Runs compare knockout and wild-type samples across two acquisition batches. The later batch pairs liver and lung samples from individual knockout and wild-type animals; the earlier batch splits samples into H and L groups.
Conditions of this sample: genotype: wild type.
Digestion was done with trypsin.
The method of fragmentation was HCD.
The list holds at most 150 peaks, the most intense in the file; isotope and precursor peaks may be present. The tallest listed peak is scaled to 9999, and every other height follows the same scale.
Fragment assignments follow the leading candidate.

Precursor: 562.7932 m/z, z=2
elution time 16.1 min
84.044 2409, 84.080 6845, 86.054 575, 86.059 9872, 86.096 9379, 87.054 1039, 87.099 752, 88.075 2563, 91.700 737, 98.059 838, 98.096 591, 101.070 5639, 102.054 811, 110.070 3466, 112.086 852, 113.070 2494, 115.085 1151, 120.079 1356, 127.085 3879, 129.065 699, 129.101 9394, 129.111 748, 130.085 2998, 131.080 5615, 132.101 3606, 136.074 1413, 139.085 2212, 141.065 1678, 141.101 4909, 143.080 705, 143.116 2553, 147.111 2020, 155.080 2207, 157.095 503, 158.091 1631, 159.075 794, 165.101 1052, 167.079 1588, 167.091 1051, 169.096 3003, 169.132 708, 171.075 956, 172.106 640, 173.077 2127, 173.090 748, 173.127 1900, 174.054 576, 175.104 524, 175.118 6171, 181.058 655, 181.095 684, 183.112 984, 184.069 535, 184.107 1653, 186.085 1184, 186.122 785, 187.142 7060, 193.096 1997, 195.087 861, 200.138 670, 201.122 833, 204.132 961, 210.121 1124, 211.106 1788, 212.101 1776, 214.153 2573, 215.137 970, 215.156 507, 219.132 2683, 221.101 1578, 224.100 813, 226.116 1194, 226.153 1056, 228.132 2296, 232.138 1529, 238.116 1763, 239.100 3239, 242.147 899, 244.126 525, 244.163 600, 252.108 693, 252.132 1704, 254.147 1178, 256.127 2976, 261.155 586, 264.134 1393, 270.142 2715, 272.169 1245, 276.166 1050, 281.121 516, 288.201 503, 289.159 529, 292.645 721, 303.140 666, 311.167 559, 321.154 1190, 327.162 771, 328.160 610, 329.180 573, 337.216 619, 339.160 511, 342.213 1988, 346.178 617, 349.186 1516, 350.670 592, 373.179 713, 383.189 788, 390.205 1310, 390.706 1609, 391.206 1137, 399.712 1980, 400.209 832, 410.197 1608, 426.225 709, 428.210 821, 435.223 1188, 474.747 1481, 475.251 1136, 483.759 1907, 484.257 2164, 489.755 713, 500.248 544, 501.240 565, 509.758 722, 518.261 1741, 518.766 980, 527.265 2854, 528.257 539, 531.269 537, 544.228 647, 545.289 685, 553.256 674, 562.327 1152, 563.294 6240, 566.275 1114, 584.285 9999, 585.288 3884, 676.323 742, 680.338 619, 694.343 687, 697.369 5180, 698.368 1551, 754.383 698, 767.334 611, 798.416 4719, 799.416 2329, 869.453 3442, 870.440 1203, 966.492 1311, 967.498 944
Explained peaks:
175.118,y1 +R
276.166,y2 +T
390.205,y3 +N
527.265,y4 +H
584.285,y5 +G
292.645,y5 2+
697.369,y6 +L
349.186,y6 2+
798.416,y7 +T
399.712,y7 2+
869.453,y8 +A
483.759,y9 2+ +P
159.075,b1 +[+57.0215]-T
256.127,b2 +P
327.162,b3 +A
428.210,b4 +T
158.091,y1-NH3
373.179,y3-NH3
566.275,y5-H2O
680.338,y6-NH3
390.706,y7-H2O 2+
426.225,y8-H2O 2+
474.747,y9-H2O 2+
238.116,b2-H2O
410.197,b4-H2O
131.080,a1
228.132,a2
252.132,int(PAT-H2O)
270.142,int(PAT)
86.096,immonium L/I
87.054,immonium N
110.070,immonium H
112.086,immonium R-NH3
87.099,immonium L/I 13C
391.206,y7-H2O 2+ 13C
475.251,y9-H2O 2+ 13C
484.257,y9 2+ 13C
585.288,y5 13C
698.368,y6 13C
799.416,y7 13C
Plausible peptides: {"[+57.0215]-TPATLGHNTR": "90%"}
Mods: carbamidomethylation on the N-terminus
Formula: C46H77N17O16
Theoretical neutral mass: 1123.5734 Da
Explained intensity: 36%
Bond coverage: 9 of 9
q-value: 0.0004
Measured neutral mass: 1123.572 Da
Stretches of unproven order: none